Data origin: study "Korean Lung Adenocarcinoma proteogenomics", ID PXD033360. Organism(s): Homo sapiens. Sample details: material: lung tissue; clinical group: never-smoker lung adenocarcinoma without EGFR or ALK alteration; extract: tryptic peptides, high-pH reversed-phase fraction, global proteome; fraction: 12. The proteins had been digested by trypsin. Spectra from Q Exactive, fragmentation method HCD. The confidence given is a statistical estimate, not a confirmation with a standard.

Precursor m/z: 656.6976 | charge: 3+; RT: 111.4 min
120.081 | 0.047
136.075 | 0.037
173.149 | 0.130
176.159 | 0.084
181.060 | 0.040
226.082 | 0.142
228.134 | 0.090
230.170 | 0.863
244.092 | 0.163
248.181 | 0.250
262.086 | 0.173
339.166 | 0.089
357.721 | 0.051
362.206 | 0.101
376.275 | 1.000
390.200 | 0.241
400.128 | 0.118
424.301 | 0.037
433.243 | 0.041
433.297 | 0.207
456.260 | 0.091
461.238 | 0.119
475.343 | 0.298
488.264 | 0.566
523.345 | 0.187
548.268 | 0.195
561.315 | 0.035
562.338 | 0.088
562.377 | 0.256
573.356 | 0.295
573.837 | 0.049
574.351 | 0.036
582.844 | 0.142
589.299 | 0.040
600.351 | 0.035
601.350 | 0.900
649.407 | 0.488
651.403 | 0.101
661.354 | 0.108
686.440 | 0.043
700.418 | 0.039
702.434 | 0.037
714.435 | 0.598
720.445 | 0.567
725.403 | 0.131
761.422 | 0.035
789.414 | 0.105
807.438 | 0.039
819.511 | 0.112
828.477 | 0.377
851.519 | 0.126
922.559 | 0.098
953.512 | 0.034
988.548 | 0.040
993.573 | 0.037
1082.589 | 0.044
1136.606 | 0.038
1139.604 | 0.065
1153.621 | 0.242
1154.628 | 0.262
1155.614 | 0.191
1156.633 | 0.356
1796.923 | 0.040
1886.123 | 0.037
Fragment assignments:
| m/z | ion |
|---|---|
| 376.275 | y1 +K[+229.1629] |
| 475.343 | y2 +V |
| 562.377 | y3 +S |
| 649.407 | y4 +S |
| 720.445 | y5 +A |
| 819.511 | y6 +V |
| 993.573 | y8 +SS |
| 488.264 | b3 +[+229.1629]-SGN |
| 601.350 | b4 +I |
| 714.435 | b5 +I |
| 828.477 | b6 +N |
| 702.434 | y5-H2O |
| 573.356 | a4 |
| 686.440 | a5 |
| 228.134 | internal-NI |
| 262.086 | internal-NM[+15.9949] |
| 230.170 | cleaved tag |
Candidate peptides:
1. [+229.1629]-SGNIINM[+15.9949]SSVASSVK[+229.1629] [very strong]
Molecular formula: C77[13C]8H148N20[15N]2O28S
Calculated monoisotopic mass: 1967.0763 Da
Mass error: -2.7 ppm
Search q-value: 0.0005
Protein: Dehydrogenase/reductase SDR family member 6 (BDH2, Q9BUT1)
Measured neutral mass: 1967.071 Da